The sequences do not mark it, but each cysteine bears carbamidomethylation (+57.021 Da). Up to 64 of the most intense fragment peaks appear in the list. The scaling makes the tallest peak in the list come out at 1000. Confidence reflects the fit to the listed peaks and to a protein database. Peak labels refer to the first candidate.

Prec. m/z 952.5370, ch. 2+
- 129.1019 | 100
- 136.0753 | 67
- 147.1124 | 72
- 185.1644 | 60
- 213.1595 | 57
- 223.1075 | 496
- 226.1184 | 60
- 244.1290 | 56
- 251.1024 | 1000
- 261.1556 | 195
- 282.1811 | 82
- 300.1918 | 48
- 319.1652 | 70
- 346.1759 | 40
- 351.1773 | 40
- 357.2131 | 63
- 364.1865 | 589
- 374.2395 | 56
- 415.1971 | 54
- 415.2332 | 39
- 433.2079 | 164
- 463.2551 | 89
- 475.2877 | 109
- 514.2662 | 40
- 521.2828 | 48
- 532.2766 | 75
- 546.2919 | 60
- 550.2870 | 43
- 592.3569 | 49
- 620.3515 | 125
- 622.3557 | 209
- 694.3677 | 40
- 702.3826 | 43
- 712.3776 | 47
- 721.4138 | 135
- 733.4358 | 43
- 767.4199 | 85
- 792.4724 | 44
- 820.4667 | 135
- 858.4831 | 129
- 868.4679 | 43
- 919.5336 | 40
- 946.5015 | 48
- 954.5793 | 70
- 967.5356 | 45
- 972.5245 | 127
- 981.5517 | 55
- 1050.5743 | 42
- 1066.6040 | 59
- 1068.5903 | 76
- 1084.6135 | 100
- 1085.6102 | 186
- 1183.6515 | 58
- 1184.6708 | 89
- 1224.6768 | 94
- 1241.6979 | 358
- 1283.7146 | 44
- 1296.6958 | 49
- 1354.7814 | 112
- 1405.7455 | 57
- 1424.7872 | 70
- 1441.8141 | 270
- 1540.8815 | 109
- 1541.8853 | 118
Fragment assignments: {"y1-H2O": 129.1019, "immonium Y": 136.0753, "y1": 147.1124, "internal IV-CO": 185.1644, "internal IV": 213.1595, "a2": 223.1075, "y2-NH3": 244.1290, "b2": 251.1024, "y2": 261.1556, "internal IVS-H2O": 282.1811, "internal IVS": 300.1918, "b3-H2O": 346.1759, "internal NHV": 351.1773, "y3-NH3": 357.2131, "b3": 364.1865, "y3": 374.2395, "b4": 463.2551, "y4": 475.2877, "b5-H2O": 532.2766, "b5": 550.2870, "y5": 622.3557, "b7-H2O": 702.3826, "y7": 858.4831, "y8": 972.5245, "y9-NH3": 1068.5903, "y9": 1085.6102, "b11": 1183.6515, "y10": 1184.6708, "y11-NH3": 1224.6768, "y11": 1241.6979, "y12": 1354.7814, "y13-NH3": 1424.7872, "y13": 1441.8141, "y14": 1540.8815, "y14 isotope": 1541.8853}
Shortlist:
  SYIVSLGVLNHVFTLNK, 99%
Chemical formula: C89H142N22O24
Share of listed intensity explained: 74%
Bond coverage: 15 of 16

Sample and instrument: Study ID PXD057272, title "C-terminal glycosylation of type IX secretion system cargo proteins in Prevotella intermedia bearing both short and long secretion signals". Species of origin: Prevotella intermedia ATCC 25611 = DSM 20706. Sample details: strain: ATCC 25611; medium: brain-heart infusion and tryptic soy broth with hemin, vitamin K and cysteine; time: 24 h growth. Enzyme: trypsin. The experiment used Orbitrap Fusion Lumos as its mass spectrometer.